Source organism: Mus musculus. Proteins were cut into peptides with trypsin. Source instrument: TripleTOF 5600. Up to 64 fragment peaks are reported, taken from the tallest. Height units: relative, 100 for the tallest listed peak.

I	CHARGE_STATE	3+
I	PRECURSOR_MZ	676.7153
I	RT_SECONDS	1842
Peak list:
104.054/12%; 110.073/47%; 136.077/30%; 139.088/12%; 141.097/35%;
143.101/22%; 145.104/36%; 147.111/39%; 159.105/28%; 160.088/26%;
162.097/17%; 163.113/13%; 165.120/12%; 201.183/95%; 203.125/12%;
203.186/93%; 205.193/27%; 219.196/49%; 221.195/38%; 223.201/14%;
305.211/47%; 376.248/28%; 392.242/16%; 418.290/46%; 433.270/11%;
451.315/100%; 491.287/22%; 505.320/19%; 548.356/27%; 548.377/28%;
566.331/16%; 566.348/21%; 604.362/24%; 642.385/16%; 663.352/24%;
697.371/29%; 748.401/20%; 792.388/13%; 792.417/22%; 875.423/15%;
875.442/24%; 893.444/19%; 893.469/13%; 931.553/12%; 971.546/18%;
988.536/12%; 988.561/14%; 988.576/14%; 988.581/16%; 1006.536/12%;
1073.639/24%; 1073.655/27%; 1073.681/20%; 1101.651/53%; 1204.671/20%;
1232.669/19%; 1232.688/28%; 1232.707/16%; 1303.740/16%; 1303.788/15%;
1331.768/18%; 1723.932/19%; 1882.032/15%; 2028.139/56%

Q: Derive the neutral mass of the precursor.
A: From (m/z − 1.00728) × 3 we get 2027.124 Da.

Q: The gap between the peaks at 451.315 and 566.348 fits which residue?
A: It works out to 115.033, which fits aspartate (D) (residue mass 115.027).

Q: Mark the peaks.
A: 451.315 -> y1 +K(itraq8) | 566.348 -> y2 +D | 418.290 -> b1 +(itraq8)-L | 931.553 -> b5 | 988.576 -> b6 +G | 1101.651 -> b7 +L | 1232.707 -> b8 +M | 1331.768 -> b9 +V | 971.546 -> b6-NH3 | 2028.139 -> p | 104.054 -> M immonium | 305.211 -> cleaved tag

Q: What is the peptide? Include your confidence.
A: (itraq8)-LIRDEGLMVMDK(itraq8) - firm

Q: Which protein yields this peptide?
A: Aspartyl/asparaginyl beta-hydroxylase (Asph, Q8BSY0), residues 579 to 590.